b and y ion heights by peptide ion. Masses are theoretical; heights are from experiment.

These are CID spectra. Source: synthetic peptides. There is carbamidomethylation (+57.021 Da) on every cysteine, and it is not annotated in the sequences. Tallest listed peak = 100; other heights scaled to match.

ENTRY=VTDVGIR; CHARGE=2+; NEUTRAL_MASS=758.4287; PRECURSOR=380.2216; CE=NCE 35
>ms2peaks
Mz 175.119 Int 2 y1 | Mz 201.123 Int 37 b2
Mz 288.203 Int 2 y2 | Mz 316.150 Int 7 b3
Mz 330.687 Int 1 y6^2+ | Mz 345.224 Int 24 y3
Mz 415.219 Int 10 b4 | Mz 444.293 Int 11 y4
Mz 472.240 Int 2 b5 | Mz 559.320 Int 100 y5
Mz 585.324 Int 2 b6 | Mz 660.367 Int 17 y6
$$$$

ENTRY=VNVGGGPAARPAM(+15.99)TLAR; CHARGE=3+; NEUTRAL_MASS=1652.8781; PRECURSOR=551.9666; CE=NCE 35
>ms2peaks
Mz 214.119 Int 24 b2 | Mz 313.187 Int 13 b3
Mz 370.208 Int 3 b4 | Mz 466.261 Int 4 y8^2+
Mz 484.251 Int 2 b6 | Mz 501.779 Int 3 y9^2+
Mz 585.824 Int 25 y11^2+ | Mz 614.335 Int 8 y12^2+
Mz 642.846 Int 23 y13^2+ | Mz 671.356 Int 79 y14^2+
Mz 720.891 Int 100 y15^2+ | Mz 777.912 Int 9 y16^2+
$$$$

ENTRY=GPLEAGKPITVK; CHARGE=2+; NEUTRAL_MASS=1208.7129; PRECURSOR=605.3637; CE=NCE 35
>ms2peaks
Mz 246.181 Int 7 y2 | Mz 268.166 Int 9 b3
Mz 343.234 Int 2 y6^2+ | Mz 347.229 Int 12 y3
Mz 371.745 Int 2 y7^2+ | Mz 397.208 Int 18 b4
Mz 407.263 Int 5 y8^2+ | Mz 432.253 Int 1 b9^2+
Mz 460.313 Int 4 y4 | Mz 468.245 Int 14 b5
Mz 471.785 Int 28 y9^2+ | Mz 482.777 Int 2 b10^2+
Mz 525.267 Int 7 b6 | Mz 528.327 Int 12 y10^2+
Mz 532.311 Int 10 b11^2+ | Mz 557.366 Int 63 y5
Mz 576.853 Int 10 y11^2+ | Mz 653.362 Int 16 b7
Mz 685.461 Int 16 y6 | Mz 742.482 Int 93 y7
Mz 750.414 Int 5 b8 | Mz 813.519 Int 100 y8
Mz 863.499 Int 15 b9 | Mz 942.562 Int 48 y9
Mz 964.546 Int 15 b10 | Mz 1055.646 Int 17 y10
Mz 1063.615 Int 40 b11
$$$$

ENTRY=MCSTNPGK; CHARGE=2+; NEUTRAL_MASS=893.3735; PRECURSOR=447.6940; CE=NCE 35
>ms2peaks
Mz 204.134 Int 1 y2 | Mz 292.078 Int 40 b2
Mz 301.187 Int 16 y3 | Mz 302.158 Int 3 y6^2+
Mz 379.110 Int 5 b3 | Mz 382.174 Int 14 y7^2+
Mz 415.230 Int 14 y4 | Mz 480.158 Int 2 b4
Mz 516.278 Int 10 y5 | Mz 594.201 Int 6 b5
Mz 603.310 Int 100 y6 | Mz 748.275 Int 2 b7
Mz 763.340 Int 29 y7
$$$$